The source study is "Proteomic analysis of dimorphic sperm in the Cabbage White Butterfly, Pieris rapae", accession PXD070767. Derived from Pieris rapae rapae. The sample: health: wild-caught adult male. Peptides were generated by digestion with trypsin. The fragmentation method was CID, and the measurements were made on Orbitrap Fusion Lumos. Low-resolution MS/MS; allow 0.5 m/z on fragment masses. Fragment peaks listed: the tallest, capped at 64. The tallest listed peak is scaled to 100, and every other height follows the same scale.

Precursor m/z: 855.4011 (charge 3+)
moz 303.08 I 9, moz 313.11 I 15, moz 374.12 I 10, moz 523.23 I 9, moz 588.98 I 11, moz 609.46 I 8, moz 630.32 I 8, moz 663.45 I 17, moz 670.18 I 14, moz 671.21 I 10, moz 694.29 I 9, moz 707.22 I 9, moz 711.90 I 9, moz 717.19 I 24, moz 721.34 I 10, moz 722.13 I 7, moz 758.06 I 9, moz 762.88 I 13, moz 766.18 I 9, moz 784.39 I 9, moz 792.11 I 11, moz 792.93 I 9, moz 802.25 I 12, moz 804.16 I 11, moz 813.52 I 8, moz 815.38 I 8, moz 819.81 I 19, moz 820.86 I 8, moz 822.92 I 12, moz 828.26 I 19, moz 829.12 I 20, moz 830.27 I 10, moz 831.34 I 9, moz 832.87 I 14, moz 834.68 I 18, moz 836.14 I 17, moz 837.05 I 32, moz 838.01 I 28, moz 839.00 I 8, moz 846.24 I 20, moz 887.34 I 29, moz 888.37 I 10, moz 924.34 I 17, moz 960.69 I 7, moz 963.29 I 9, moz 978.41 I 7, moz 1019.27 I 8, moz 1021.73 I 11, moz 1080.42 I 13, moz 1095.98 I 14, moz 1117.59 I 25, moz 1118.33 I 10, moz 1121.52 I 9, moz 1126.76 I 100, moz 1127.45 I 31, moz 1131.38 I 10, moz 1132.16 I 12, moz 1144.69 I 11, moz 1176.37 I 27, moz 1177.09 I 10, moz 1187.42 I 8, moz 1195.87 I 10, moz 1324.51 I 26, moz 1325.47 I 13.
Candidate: (cam)-GVVPLFGSEDEC(cam)TTQGLDDLAQR
Probability: 70%
Neutral mass: 2563.181 Da
Interpreted peaks:
moz 303.08 I 9 id y2, moz 313.11 I 15 id b3, moz 374.12 I 10 id y3, moz 523.23 I 9 id b5, moz 588.98 I 11 id ?, moz 609.46 I 8 id y11(2+), moz 630.32 I 8 id ?, moz 663.45 I 17 id ?, moz 670.18 I 14 id b6, moz 671.21 I 10 id ?, moz 694.29 I 9 id ?, moz 707.22 I 9 id ?, moz 711.90 I 9 id ?, moz 717.19 I 24 id y6, moz 721.34 I 10 id ?, moz 722.13 I 7 id ?, moz 758.06 I 9 id ?, moz 762.88 I 13 id ?, moz 766.18 I 9 id ?, moz 784.39 I 9 id ?, moz 792.11 I 11 id ?, moz 792.93 I 9 id ?, moz 802.25 I 12 id ?, moz 804.16 I 11 id ?, moz 813.52 I 8 id ?, moz 815.38 I 8 id ?, moz 819.81 I 19 id ?, moz 820.86 I 8 id ?, moz 822.92 I 12 id ?, moz 828.26 I 19 id ?, moz 829.12 I 20 id ?, moz 830.27 I 10 id ?, moz 831.34 I 9 id ?, moz 832.87 I 14 id ?, moz 834.68 I 18 id ?, moz 836.14 I 17 id ?, moz 837.05 I 32 id ?, moz 838.01 I 28 id ?, moz 839.00 I 8 id ?, moz 846.24 I 20 id ?, moz 887.34 I 29 id y8, moz 888.37 I 10 id y8 iso1, moz 924.34 I 17 id b17(2+), moz 960.69 I 7 id ?, moz 963.29 I 9 id ?, moz 978.41 I 7 id ?, moz 1019.27 I 8 id ?, moz 1021.73 I 11 id y18(2+), moz 1080.42 I 13 id ?, moz 1095.98 I 14 id b20(2+), moz 1117.59 I 25 id ?, moz 1118.33 I 10 id ?, moz 1121.52 I 9 id ?, moz 1126.76 I 100 id y20(2+), moz 1127.45 I 31 id ?, moz 1131.38 I 10 id b21(2+), moz 1132.16 I 12 id ?, moz 1144.69 I 11 id ?, moz 1176.37 I 27 id y21(2+), moz 1177.09 I 10 id ?, moz 1187.42 I 8 id b11, moz 1195.87 I 10 id ?, moz 1324.51 I 26 id ?, moz 1325.47 I 13 id ?.